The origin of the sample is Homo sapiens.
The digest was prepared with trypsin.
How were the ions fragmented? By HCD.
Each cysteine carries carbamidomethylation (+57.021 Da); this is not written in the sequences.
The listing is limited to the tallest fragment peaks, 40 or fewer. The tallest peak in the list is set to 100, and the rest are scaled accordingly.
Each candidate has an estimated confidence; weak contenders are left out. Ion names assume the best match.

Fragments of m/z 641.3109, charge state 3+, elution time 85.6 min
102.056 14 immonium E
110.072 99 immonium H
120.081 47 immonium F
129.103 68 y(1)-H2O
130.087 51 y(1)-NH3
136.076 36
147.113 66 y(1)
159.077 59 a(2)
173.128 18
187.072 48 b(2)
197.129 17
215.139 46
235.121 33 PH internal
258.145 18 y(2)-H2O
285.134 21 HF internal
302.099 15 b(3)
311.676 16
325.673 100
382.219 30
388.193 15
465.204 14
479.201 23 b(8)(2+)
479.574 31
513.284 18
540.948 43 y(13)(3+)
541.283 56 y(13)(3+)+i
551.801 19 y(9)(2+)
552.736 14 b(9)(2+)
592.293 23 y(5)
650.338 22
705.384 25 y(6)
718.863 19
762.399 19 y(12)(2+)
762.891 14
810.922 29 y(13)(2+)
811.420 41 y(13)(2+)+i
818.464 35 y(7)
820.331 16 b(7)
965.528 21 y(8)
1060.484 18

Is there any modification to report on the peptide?
No modifications to list.

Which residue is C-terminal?
Lysine, K.

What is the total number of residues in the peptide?
It has 16 residues.

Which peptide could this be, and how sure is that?
DADPHFHHFLLSQTEK - strong